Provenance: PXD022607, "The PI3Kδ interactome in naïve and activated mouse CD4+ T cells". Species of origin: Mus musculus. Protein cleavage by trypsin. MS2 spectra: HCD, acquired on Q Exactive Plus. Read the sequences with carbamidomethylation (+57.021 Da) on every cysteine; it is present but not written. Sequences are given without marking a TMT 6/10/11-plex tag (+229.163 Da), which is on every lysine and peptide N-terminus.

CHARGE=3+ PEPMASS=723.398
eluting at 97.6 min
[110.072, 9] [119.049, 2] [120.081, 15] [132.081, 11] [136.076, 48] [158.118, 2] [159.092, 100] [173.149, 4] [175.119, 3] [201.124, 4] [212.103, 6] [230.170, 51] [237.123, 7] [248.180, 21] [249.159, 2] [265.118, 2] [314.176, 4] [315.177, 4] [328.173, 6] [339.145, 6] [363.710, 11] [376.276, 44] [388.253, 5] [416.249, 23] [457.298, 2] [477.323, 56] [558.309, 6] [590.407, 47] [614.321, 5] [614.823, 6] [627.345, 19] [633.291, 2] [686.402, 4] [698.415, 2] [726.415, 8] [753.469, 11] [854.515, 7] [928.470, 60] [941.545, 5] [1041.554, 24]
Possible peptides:
1. WPNVSDIWSTYLTK (99%)
Matched intensity: 80%; Cleavages seen: 11 of 13; From protein: Pre-mRNA-splicing factor SYF1 (Xab2, Q9DCD2); Location: 550-563
What each peak is:
m/z 159.092: Imm-W
m/z 928.470: b6
m/z 477.323: y2
m/z 230.170: cleaved tag
m/z 136.076: Imm-Y
m/z 590.407: y3
m/z 376.276: y1
m/z 1041.554: b7
m/z 416.249: b1
m/z 627.345: b3
m/z 753.469: y4
m/z 726.415: b4
m/z 237.123: TY-CO internal
m/z 854.515: y5
m/z 212.103: PN internal
m/z 941.545: y6
m/z 388.253: a1
m/z 265.118: TY internal
m/z 698.415: a4